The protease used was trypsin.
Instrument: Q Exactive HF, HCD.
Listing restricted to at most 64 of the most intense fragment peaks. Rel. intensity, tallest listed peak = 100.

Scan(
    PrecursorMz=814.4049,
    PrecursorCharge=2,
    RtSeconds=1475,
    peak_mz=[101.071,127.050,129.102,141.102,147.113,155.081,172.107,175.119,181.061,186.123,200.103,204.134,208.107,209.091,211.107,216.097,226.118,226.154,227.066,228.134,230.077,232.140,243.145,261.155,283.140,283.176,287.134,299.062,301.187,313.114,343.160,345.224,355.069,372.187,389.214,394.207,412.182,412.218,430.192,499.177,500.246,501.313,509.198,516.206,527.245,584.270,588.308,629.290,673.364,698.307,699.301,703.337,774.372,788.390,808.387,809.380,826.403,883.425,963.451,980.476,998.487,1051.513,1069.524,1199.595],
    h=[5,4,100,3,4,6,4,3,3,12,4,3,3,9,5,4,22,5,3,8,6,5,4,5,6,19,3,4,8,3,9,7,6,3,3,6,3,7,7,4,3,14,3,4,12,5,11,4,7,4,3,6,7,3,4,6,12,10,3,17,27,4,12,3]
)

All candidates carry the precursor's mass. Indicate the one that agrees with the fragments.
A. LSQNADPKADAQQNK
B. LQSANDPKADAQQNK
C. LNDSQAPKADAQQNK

LNDSQAPKADAQQNK, choice C. Count of matched b and y ions: 7 for A, 7 for B and 10 for C.

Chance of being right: 99%
Peak annotations: 147.113 (y1), 261.155 (y2), 389.214 (y3), 588.308 (y5), 703.337 (y6), 774.372 (y7), 228.134 (b2), 343.160 (b3), 430.192 (b4), 629.290 (b6), 129.102 (y1-H2O), 243.145 (y2-H2O), 372.187 (y3-NH3), 500.246 (y4-NH3), 211.107 (b2-NH3), 412.182 (b4-H2O), 101.071 (imm Q)